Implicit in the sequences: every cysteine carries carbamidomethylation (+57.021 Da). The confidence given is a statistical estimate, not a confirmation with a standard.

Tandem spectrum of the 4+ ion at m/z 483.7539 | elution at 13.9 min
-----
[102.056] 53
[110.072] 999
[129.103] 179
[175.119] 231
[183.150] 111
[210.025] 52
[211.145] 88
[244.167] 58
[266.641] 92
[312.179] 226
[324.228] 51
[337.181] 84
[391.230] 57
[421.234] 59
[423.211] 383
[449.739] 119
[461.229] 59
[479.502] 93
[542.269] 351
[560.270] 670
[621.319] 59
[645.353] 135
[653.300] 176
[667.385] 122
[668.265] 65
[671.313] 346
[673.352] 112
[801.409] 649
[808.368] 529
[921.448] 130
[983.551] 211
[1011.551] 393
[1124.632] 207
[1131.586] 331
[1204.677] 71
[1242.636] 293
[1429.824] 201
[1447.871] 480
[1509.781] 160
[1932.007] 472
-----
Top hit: REHHIQPIIHETEHR
Reliability: firm, 99%
Modified residues: none
Elemental formula: C83H130N30O24
Intensity explained: 83%
Protein match: Uncharacterized protein (ACA1_296050, L8HLH1)
Protein positions: 77-91
Order not shown by the fragments: R1-H3, T12-E13
Fragment matches:
imm(E): 102.06
imm(H): 110.07
y1: 175.12
internal PI-CO: 183.15
internal PI: 211.15
y2: 312.18
internal PII: 324.23
b5^2: 337.18
b10^3: 421.23
b3: 423.21
b7^2: 449.74
y7^2: 461.23
p-NH3^4: 479.50
y4: 542.27
b4: 560.27
y10-H2O^2: 621.32
y5-H2O: 653.30
y5: 671.31
b5: 673.35
b6: 801.41
y6: 808.37
y7: 921.45
a8: 983.55
b8: 1011.55
b9: 1124.63
y9: 1131.59
y10-NH3: 1242.64
y12: 1509.78
p: 1932.01

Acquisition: The analysed material came from Acanthamoeba castellanii str. Neff. Sample details: strain: Neff; material: purified mature cyst walls. Protease: trypsin.